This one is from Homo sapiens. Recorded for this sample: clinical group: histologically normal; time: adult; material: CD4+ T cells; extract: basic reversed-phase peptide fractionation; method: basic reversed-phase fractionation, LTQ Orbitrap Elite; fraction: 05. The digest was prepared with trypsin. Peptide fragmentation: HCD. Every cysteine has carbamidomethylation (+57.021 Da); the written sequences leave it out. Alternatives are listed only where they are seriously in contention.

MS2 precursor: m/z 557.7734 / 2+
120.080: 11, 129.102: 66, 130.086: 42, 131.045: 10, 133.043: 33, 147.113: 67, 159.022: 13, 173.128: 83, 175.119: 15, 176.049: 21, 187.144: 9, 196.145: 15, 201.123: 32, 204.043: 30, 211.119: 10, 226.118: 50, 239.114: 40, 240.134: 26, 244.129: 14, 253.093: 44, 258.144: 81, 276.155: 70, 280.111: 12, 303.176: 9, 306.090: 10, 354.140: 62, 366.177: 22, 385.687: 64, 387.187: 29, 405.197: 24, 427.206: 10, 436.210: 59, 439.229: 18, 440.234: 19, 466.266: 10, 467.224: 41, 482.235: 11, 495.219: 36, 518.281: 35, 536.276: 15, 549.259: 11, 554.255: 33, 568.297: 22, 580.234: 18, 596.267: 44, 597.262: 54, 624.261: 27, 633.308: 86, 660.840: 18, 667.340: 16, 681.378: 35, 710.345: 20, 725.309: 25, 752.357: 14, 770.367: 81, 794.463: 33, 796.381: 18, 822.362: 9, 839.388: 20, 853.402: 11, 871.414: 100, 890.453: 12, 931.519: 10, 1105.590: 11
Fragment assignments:
- 147.113: y1
- 276.155: y2
- 405.197: y3
- 518.281: y4
- 633.308: y5
- 770.367: y6
- 385.687: y6 2+
- 871.414: y7
- 436.210: y7 2+
- 131.045: b1
- 244.129: b2
- 482.235: b4
- 597.262: b5
- 710.345: b6
- 839.388: b7
- 129.102: y1-H2O
- 130.086: y1-NH3
- 258.144: y2-H2O
- 387.187: y3-H2O
- 752.357: y6-H2O
- 853.402: y7-H2O
- 427.206: y7-H2O 2+
- 226.118: b2-H2O
- 549.259: precursor-NH3 2+
- 211.119: int TH-CO
- 239.114: int TH
- 253.093: int HD
- 354.140: int THD
- 366.177: int HDI
- 467.224: int ITHD
- 495.219: int HDIE
Interpretation: [Carbamyl]-SITHDIEEK (prob. 0.99)
Modifications: carbamylation on the N-terminus | Chemical formula: C46H75N13O19 | Mass error: +1.8 ppm | Cleavages seen: 8 of 8 | Species: Homo sapiens | Order taken from the database: none